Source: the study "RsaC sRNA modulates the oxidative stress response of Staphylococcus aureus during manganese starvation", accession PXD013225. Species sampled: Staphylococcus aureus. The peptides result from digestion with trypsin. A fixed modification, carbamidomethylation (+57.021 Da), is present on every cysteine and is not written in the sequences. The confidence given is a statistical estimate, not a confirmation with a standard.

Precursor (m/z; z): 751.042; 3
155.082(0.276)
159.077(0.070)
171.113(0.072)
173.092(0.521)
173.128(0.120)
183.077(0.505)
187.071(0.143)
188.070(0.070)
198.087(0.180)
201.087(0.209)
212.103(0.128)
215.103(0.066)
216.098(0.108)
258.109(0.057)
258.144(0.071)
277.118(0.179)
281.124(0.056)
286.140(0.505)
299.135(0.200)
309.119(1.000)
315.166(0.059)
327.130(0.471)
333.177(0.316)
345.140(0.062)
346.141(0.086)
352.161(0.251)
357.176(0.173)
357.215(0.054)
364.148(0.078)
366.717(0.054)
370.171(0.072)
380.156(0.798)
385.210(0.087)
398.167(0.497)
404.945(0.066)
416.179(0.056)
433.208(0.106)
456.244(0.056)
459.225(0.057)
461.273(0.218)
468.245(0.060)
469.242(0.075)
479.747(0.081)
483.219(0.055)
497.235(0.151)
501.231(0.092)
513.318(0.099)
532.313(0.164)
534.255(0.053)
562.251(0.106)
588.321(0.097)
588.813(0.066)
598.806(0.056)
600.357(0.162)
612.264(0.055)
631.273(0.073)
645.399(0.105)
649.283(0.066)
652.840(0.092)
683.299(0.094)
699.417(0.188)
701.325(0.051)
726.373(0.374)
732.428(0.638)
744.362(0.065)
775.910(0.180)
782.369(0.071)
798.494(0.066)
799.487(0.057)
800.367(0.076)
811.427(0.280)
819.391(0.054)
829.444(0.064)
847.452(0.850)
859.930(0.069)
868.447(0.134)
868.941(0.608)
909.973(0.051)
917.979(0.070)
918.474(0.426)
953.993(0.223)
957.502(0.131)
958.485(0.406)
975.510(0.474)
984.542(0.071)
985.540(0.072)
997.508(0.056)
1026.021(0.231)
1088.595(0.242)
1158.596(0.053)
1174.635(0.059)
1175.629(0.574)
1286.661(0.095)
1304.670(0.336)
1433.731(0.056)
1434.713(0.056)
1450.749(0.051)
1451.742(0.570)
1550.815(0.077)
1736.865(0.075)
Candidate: EAGSAVDAVFESIQN(deam)SLAKGEK (0.99)
Modified residues: deamidation on N15 | Formula: C96H155N25O37 | Calculated mass: 2250.1016 Da | Cleavages seen: 18 of 21 | From protein: DNA-binding protein HU (hup, Q99U17) | Position in protein: 20-41 | Protein's organism: Staphylococcus aureus | Neutral mass: 2250.104 Da | Order not shown by the fragments: E1-A2, G20-K22
Peak labels: 847.452: y8, 732.428: y7, 868.941: y16^2, 1175.629: y11, 1451.742: y13, 173.092: a2, 183.077: b2-H2O, 286.140: int AVD, 398.167: b5-H2O, 975.510: y9, 327.130: b4-H2O, 918.474: y17^2, 958.485: y9-NH3, 726.373: y13^2, 1304.670: y12, 333.177: y3, 811.427: y15^2, 1088.595: y10, 1026.021: y20^2, 953.993: y18^2, 461.273: y4, 201.087: b2, 198.087: int AGS-H2O, 775.910: y14^2, 277.118: int FE, 357.176: int IQN(deam), 532.313: y5, 497.235: b6-H2O, 187.071: int DA, 957.502: y9-H2O, 216.098: int AGS, 433.208: int DAVF, 645.399: y6, 588.321: y11^2, 1286.661: y12-H2O, 683.299: b8-H2O, 652.840: y12^2, 385.210: int VDAV, 346.141: int FES-H2O, 479.747: y9-NH3^2, 364.148: int FES, 1550.815: y14, 1736.865: y16, 171.113: int AV, 258.144: y2-H2O, 782.369: b9-H2O, 159.077: int SA, 859.930: y16-H2O^2, 215.103: int VD, 829.444: y8-H2O, 345.140: b4, 315.166: y3-H2O, 258.109: b3, 1433.731: y13-H2O, 997.508: y19^2, 416.179: b5, 1434.713: y13-NH3, 612.264: b7-H2O, 366.717: y7^2, 1158.596: y11-NH3